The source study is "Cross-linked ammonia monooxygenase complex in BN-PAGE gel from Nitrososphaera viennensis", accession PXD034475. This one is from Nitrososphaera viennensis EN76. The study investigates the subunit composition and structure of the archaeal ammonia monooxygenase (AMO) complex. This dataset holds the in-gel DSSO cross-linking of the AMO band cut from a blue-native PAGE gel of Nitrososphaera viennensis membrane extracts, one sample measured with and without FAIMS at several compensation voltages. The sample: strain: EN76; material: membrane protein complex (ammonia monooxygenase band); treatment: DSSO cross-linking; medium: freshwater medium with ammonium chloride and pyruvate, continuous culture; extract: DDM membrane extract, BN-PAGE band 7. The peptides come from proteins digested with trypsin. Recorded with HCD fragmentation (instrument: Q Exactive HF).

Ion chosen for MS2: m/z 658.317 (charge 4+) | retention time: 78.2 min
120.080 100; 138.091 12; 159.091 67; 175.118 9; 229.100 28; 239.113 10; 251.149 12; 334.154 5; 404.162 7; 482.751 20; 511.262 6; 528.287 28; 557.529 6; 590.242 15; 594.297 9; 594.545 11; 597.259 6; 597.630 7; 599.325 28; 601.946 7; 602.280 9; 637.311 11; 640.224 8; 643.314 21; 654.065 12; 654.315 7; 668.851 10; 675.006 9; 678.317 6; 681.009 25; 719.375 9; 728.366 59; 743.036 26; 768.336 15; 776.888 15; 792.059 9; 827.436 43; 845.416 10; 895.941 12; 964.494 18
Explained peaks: 120.080 (imm. F), 159.091 (imm. W), 175.118 (y1), 229.100 (a2), 239.113 (int HT), 251.149 (int LH), 334.154 (int FW), 404.162 (b3), 482.751 (y8^2), 511.262 (y4-17), 528.287 (y4), 557.529 (y19^4), 590.242 (b4), 594.297 (y20^4), 594.545 (y20^4 isotope), 597.259 (b9^2), 597.630 (y16^3), 599.325 (y5), 601.946 (b15^3), 602.280 (b15^3 isotope), 643.314 (y17^3), 654.065 (parent-17^4), 654.315 (parent-17^4 isotope), 668.851 (y12^2), 681.009 (y18^3), 719.375 (y13^2), 728.366 (y6), 743.036 (y19^3), 768.336 (b13-18^2), 776.888 (y14^2), 792.059 (y20^3), 827.436 (y7), 845.416 (y15^2), 895.941 (y16^2), 964.494 (y8)
What it could be:
  C[+39.9949]LFWLHTHDTTGTIHVEAPQQR (more likely than not, 70%)